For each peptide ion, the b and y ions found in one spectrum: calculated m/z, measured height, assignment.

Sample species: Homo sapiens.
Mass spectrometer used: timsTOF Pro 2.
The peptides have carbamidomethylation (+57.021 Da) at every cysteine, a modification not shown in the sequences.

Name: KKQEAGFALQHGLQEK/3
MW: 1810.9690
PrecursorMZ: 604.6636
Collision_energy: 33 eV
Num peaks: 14
430.735 100 b8^2+
514.298 78 b4
574.320 74 y5
585.336 71 b5
614.328 79 y11^2+
642.357 79 b6
711.378 45 y6
778.397 19 y14^2+
789.425 66 b7
839.437 48 y7
860.462 64 b8
952.521 28 y8
973.547 58 b9
1023.558 59 y9

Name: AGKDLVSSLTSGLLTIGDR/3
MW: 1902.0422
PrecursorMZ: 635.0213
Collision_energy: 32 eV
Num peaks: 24
347.167 19 y3
372.188 23 b4
460.251 33 y4
485.272 32 b5
486.772 32 b10^2+
558.798 33 b12^2+
561.299 100 y5
573.330 24 y11^2+
584.340 27 b6
615.340 26 b13^2+
616.846 17 y12^2+
671.372 6 b7
674.383 68 y6
758.404 20 b8
787.467 48 y7
844.489 58 y8
871.488 13 b9
931.521 22 y9
972.536 16 b10
1032.568 17 y10
1059.568 11 b11
1116.589 25 b12
1229.674 17 b13
1232.684 11 y12

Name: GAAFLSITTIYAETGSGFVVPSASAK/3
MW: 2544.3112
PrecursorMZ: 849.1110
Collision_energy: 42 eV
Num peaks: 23
347.171 100 b4
376.219 51 y4
460.255 32 b5
463.251 46 y5
547.287 39 b6
560.304 96 y6
604.320 52 y13^2+
659.372 74 y7
660.372 51 b7
668.841 60 y14^2+
758.441 46 y8
761.419 51 b8
785.891 44 y16^2+
862.467 26 b9
905.509 27 y9
962.531 28 y10
1049.563 14 y11
1106.584 13 y12
1138.614 6 b11
1207.632 25 y13
1209.651 29 b12
1336.674 20 y14
1496.763 26 b15

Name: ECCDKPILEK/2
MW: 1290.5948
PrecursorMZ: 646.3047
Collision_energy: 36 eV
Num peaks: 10
389.239 100 y3
450.111 63 b3
599.376 53 y5
693.233 33 b5
727.471 37 y6
842.498 28 y7
903.370 6 b7
1002.529 48 y8
1016.454 38 b8
1162.559 33 y9

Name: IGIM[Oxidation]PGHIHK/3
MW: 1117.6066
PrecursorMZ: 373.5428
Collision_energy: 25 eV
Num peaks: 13
284.172 30 y2
284.197 20 b3
344.698 50 y6^2+
397.256 45 y3
418.216 59 y7^2+
431.232 21 b4
503.269 58 y9^2+
534.315 34 y4
591.336 74 y5
688.389 100 y6
722.365 23 b7
835.424 32 y7
835.449 10 b8

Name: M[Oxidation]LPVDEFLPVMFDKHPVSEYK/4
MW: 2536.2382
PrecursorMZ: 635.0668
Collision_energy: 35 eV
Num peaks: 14
310.176 66 y2
494.267 50 y8^2+
526.251 60 y4
572.275 59 b5
625.314 91 y10^2+
701.317 51 b6
722.372 100 y6
740.369 86 y12^2+
788.895 80 y13^2+
848.386 76 b7
859.431 25 y7
983.493 92 y16^2+
987.526 42 y8
1479.730 50 y12

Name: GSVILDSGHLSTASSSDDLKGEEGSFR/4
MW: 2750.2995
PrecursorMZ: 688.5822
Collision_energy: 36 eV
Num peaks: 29
244.129 82 b3
357.213 79 b4
455.225 100 y8^2+
466.241 33 y4
470.297 89 b5
511.767 86 y9^2+
584.304 33 b12^2+
595.283 50 y5
626.794 98 y11^2+
670.310 62 y12^2+
724.326 57 y6
750.370 47 b16^2+
757.342 84 y14^2+
781.348 75 y7
792.860 43 y15^2+
843.384 100 y16^2+
866.437 35 b9
886.900 78 y17^2+
909.442 62 y8
921.939 7 b19^2+
943.442 58 y18^2+
1022.527 34 y9
1066.553 51 b11
1083.999 44 y21^2+
1141.512 98 y22^2+
1167.600 34 b12
1252.580 50 y11
1339.612 33 y12
1426.645 41 y13

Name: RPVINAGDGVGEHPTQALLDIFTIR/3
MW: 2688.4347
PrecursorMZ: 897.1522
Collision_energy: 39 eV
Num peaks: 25
412.225 33 b8^2+
466.314 20 b4
536.319 37 y4
649.403 44 y5
651.394 48 b6
651.831 100 b13^2+
694.401 86 y12^2+
750.881 27 b15^2+
762.930 29 y13^2+
764.430 33 y6
814.911 47 b16^2+
823.442 29 b8
850.429 60 b17^2+
906.971 10 b18^2+
934.007 29 y17^2+
979.532 16 b10
990.598 31 y8
1021.027 52 b20^2+
1036.553 42 b11
1061.635 36 y9
1077.569 44 b21^2+
1165.596 21 b12
1189.694 47 y10
1302.655 33 b13
1387.794 42 y12

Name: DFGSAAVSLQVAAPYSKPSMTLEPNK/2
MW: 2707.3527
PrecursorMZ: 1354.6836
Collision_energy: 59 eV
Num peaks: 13
147.113 8 y1
358.208 100 y3
407.156 72 b4
549.230 53 b6
648.299 46 b7
735.331 70 b8
848.415 44 b9
976.473 9 b10
1016.508 65 y9
1075.542 71 b11
1146.579 65 b12
1217.616 41 b13
1564.764 8 b16

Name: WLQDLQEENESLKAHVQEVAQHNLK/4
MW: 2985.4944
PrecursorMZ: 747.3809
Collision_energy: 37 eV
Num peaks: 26
374.240 24 y3
405.235 54 y7^2+
511.299 32 y4
533.786 37 y9^2+
543.256 29 b4
583.320 50 y10^2+
639.357 35 y5
656.340 37 b5
687.368 20 y12^2+
710.394 22 y6
751.415 37 y13^2+
784.399 35 b6
807.394 21 b13^2+
807.957 56 y14^2+
809.463 42 y7
851.473 38 y15^2+
915.995 31 y16^2+
938.505 21 y8
960.976 40 b16^2+
973.016 31 y17^2+
1037.537 100 y18^2+
1066.564 35 y9
1102.059 96 y19^2+
1165.632 29 y10
1222.630 37 y21^2+
1280.144 41 y22^2+